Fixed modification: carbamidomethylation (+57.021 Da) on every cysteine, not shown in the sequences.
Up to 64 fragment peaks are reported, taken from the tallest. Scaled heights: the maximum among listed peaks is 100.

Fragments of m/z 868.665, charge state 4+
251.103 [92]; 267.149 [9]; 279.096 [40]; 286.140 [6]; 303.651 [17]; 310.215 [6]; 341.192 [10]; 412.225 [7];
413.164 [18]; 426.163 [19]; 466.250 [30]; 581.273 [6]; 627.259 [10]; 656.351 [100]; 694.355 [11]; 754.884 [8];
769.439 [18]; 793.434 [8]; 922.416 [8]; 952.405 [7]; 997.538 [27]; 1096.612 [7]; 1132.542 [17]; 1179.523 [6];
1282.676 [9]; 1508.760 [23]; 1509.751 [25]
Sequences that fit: {"DYFFNSEDTEKFPVIMPEGEVDIIPFAHGK": 0.90}
Chemical formula: C161H231N35O49S; Intensity explained: 78%; Backbone bonds with an ion: 10 of 29; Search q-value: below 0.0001; Protein match: FAD-binding oxidoreductase (IGS65_001360, A0AAX1K337); Residues: 223-252; Precursor neutral mass: 3470.631 Da; Order not shown by the fragments: D1-Y2, F4-M16, P17-E18, G19-E20, D22-I23, P25-F26, H28-K30
Interpreted peaks:
251.103 [92] a2; 267.149 [9] ?; 279.096 [40] b2; 286.140 [6] internal GEV; 303.651 [17] ?; 310.215 [6] ?; 341.192 [10] y3; 412.225 [7] y4;
413.164 [18] internal PEGE; 426.163 [19] b3; 466.250 [30] ?; 581.273 [6] ?; 627.259 [10] internal PEGEVD; 656.351 [100] y6; 694.355 [11] ?; 754.884 [8] y14^2;
769.439 [18] y7; 793.434 [8] ?; 922.416 [8] ?; 952.405 [7] ?; 997.538 [27] y9; 1096.612 [7] y10; 1132.542 [17] ?; 1179.523 [6] b20-H2O^2;
1282.676 [9] y12; 1508.760 [23] y14; 1509.751 [25] y14 M+1

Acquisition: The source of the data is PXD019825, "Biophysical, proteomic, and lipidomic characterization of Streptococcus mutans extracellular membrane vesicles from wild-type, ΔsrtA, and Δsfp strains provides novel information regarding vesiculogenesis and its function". The sample was obtained from Streptococcus mutans serotype C. Recorded for this sample: material: cytoplasmic membrane; medium: Terleckyj defined medium; genotype: srtA deletion. Proteins were cut into peptides with trypsin. Data were collected on Q Exactive HF.